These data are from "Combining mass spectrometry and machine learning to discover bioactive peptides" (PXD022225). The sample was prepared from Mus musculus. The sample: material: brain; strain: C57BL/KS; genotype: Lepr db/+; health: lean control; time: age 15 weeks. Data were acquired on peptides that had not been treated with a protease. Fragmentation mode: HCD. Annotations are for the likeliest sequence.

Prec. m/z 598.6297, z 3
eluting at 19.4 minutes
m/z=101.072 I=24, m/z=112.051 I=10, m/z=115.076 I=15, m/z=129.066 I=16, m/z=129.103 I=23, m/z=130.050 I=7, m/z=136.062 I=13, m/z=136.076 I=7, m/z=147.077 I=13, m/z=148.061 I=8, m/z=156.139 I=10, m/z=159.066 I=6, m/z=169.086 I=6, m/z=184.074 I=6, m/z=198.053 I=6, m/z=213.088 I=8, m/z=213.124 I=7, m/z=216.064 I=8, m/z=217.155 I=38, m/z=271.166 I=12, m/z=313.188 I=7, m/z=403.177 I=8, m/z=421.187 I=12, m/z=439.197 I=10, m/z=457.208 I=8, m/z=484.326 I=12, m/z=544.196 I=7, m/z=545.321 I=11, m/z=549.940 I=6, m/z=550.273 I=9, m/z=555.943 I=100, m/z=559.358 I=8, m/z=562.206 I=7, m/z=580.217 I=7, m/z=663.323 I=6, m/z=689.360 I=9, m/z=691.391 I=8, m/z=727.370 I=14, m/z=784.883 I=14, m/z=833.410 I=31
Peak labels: 148.061 (y_1), 689.360 (y_6), 663.323 (y_11^2), 727.370 (y_12^2), 784.883 (y_13^2), 833.410 (y_14^2), 555.943 (y_14^3), 129.066 (b_2), 130.050 (y_1-H2O), 101.072 (a_2), 136.076 (imm Y)
Match: GAPDKYESEKQRLGSE
Reliability: very likely, 90%
Monoisotopic mass: 1792.8592 Da; Intensity explained: 44%; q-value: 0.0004; Source protein: Myelin-associated glycoprotein (Mag, P20917); Protein positions: 566-581; Neutral mass: 1792.867 Da